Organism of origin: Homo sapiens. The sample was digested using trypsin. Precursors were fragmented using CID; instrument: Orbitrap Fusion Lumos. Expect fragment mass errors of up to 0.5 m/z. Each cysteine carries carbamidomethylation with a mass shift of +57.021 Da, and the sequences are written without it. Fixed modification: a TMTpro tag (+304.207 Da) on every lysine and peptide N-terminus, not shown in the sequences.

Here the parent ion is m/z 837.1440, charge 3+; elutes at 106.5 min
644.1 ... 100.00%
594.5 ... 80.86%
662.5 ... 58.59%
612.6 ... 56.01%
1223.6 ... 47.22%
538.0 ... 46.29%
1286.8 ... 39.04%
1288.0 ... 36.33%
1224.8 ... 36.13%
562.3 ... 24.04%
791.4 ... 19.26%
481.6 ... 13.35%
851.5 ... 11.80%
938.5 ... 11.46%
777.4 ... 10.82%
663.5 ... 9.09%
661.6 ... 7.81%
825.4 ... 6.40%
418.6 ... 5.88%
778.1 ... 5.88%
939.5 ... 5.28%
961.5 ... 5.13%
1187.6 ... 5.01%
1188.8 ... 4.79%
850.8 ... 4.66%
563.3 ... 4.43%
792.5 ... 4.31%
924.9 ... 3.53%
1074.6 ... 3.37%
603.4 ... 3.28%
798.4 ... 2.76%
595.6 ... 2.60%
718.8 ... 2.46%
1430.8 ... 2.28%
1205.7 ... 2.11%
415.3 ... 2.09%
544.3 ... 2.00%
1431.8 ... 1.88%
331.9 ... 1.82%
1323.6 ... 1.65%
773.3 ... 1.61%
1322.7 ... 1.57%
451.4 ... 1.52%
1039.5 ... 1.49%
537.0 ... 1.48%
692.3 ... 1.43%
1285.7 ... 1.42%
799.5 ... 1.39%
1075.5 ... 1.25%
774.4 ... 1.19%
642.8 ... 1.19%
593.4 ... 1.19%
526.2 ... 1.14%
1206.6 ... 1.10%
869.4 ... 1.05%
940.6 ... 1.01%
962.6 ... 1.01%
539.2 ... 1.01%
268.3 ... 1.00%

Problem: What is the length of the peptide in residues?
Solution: The peptide is 17 residues long.

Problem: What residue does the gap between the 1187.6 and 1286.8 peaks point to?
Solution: That is a gap of 99.2, so it matches valine (V) (residue mass 99.1).

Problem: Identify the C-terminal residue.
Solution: K, that is, lysine.

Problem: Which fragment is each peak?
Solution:
481.6,b6^2
538.0,b7^2
594.5,b8^2
603.4,y8-18^2
612.6,y8^2
644.1,b9^2
662.5,y3
663.5,y3 M+1
718.8,y10^2
777.4,b12-18^2
791.4,y4
792.5,y4 M+1
798.4,b5
799.5,b5 M+1
938.5,y5
939.5,y5 M+1
961.5,b6
962.6,b6 M+1
1074.6,b7
1075.5,b7 M+1
1187.6,b8
1205.7,y8-18
1206.6,y8-18 M+1
1223.6,y8
1286.8,b9
1288.0,b9 M+1

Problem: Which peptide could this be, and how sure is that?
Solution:
1. LPPGEYILVPSTFEPNK (99%)